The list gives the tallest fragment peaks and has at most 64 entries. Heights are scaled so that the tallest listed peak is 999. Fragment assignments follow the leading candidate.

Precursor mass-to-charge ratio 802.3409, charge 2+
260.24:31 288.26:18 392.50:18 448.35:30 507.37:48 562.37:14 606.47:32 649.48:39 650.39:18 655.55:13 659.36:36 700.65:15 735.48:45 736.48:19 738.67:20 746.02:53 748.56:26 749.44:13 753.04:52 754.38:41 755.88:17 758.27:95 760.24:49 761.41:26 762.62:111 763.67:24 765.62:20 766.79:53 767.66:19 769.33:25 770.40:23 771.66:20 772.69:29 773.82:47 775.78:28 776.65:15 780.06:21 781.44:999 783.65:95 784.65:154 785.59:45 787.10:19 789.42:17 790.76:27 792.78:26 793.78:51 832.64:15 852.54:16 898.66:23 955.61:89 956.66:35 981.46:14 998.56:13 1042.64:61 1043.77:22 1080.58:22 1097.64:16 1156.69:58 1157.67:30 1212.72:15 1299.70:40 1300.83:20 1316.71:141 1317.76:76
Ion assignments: 260.24 = a2, 448.35 = b3, 507.37 = y5, 562.37 = b4, 606.47 = y6, 649.48 = b5, 650.39 = b5 iso1, 735.48 = y7, 736.48 = y7 iso1, 898.66 = y8, 955.61 = y9, 956.66 = y9 iso1, 998.56 = b8, 1042.64 = y10, 1043.77 = y10 iso1, 1080.58 = b9-NH3, 1097.64 = b9, 1156.69 = y11, 1157.67 = y11 iso1, 1316.71 = y12, 1317.76 = y12 iso1
Proposed peptide: C[+71.0371]IC[+57.0215]NSGYEVDSTGK [75%]

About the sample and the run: The biological material was derived from Homo sapiens. Recorded for this sample: material: carotid atherosclerotic plaque tissue; clinical group: carotid atherosclerosis; method: SDS-PAGE in-gel tryptic digest, label-free LC-MS/MS; fraction: gel band 1. Enzyme used for proteolysis: trypsin. Fragmentation: CID. Fragments were measured at unit resolution, so match them within 0.5 m/z.